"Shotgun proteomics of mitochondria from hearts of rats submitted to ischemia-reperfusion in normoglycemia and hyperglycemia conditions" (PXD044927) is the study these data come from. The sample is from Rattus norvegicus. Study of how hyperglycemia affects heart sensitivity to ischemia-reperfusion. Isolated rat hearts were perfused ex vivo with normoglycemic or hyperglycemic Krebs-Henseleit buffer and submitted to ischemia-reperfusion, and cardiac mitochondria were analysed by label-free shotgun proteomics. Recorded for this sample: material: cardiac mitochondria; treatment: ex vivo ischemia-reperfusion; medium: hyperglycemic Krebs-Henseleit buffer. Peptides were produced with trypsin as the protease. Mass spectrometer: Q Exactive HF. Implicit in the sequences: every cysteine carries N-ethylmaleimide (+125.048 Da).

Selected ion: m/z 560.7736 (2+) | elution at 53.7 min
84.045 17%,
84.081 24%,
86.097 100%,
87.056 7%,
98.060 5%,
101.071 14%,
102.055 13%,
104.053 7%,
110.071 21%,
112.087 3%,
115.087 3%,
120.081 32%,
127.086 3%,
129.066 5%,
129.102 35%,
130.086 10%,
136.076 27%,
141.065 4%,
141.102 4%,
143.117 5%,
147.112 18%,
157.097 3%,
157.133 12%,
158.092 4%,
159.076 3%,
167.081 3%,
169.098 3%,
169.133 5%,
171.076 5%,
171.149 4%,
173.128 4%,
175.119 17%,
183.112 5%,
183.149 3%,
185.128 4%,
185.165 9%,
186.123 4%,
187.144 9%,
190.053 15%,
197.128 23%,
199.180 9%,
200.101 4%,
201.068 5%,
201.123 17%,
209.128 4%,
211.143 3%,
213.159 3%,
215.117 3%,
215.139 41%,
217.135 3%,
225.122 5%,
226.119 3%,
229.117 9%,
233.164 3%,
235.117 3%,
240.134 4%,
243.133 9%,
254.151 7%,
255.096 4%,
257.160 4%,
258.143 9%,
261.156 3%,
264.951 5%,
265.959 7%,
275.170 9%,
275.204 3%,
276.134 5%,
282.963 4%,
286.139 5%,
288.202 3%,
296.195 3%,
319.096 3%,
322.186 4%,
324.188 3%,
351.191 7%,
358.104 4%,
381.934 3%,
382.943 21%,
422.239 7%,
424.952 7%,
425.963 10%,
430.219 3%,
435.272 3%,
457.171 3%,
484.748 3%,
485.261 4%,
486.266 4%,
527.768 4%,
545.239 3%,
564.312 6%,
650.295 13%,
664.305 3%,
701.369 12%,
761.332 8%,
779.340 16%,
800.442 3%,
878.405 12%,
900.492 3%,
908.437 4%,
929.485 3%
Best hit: ELVECFQK, confident, 99%
Modified residues: only the fixed ones | Elemental formula: C50H77N11O16S | Backbone bonds with an ion: 6 of 7 | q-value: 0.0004 | Organism: Rattus norvegicus | Measured neutral mass: 1119.533 Da
Annotation:
* 84.045 = E-H2O immonium
* 84.081 = K-NH3 immonium
* 86.097 = L/I immonium
* 101.071 = Q immonium
* 102.055 = a1
* 120.081 = F immonium
* 129.102 = y1-H2O
* 130.086 = y1-NH3
* 147.112 = y1
* 215.139 = a2
* 225.122 = b2-H2O
* 243.133 = b2
* 257.160 = y2-H2O
* 258.143 = y2-NH3
* 275.170 = y2
* 324.188 = b3-H2O
* 422.239 = y3
* 457.171 = VEC internal
* 650.295 = y4
* 761.332 = y5-H2O
* 779.340 = y5
* 878.405 = y6